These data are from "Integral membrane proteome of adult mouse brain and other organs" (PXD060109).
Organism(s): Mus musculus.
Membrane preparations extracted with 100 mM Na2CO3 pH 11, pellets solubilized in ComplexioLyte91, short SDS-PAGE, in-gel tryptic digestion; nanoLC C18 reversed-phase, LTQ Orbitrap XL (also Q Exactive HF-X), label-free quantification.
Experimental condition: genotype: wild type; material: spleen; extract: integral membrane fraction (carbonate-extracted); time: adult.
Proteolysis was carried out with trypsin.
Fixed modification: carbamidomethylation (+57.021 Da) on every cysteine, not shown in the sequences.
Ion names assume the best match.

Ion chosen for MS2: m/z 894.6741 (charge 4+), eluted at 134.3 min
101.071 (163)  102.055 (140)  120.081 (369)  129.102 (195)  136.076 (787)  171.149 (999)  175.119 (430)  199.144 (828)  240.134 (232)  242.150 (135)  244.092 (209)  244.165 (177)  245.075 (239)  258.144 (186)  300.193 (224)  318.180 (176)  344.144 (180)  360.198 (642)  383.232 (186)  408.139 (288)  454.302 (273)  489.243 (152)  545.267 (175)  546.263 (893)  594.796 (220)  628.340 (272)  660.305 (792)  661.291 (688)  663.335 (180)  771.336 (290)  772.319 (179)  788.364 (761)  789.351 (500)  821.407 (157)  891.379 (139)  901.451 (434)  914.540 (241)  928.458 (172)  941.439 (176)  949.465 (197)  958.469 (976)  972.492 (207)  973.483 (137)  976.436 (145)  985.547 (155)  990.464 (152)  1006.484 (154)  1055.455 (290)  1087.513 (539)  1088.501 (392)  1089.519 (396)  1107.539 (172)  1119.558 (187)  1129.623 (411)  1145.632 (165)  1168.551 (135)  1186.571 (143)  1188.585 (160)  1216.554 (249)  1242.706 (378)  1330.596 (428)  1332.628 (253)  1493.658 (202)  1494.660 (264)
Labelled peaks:
101.071 → Q immonium
102.055 → E immonium
120.081 → F immonium
136.076 → Y immonium
171.149 → a2
175.119 → y1
199.144 → b2
240.134 → internal GTV-H2O
242.150 → internal LQ
244.092 → internal NE
245.075 → internal DE
258.144 → internal GTV
300.193 → b3
344.144 → internal VDE
360.198 → y3
383.232 → b4-H2O
408.139 → internal DEY
489.243 → y4
546.263 → y5
660.305 → y6
663.335 → b6
771.336 → y7-NH3
788.364 → y7
821.407 → b8
901.451 → y8
941.439 → y9-NH3
949.465 → b9
958.469 → y9
1006.484 → b10
1087.513 → y10
1089.519 → b11-H2O
1107.539 → b11
1188.585 → b12-H2O
1216.554 → y11
1330.596 → y12
1493.658 → y13
1494.660 → y13 M+1
Candidates, best first:
1. VVTTFDSAQGTVGSLLVDEYYNEEGLQNGEGQR (0.99)
PTMs: none
Elemental formula: C153H235N41O58
Theoretical neutral mass: 3574.6700 Da
Explained intensity: 68%
Bonds covered: 19 of 32
From protein: Protein 4.2 (Epb42, P49222)
Location: 288-320
Neutral mass: 3574.667 Da
Order not shown by the fragments: T4-D6, S7-A8, V12-Y20, G31-Q32
Probably co-isolated: LFGMVLGSAPYTVPLPK, 2+, precursor 895.50. Ions: y2 244.165, b3 318.180, y4 454.302, y8 914.540, y11 1129.623, y12 1242.706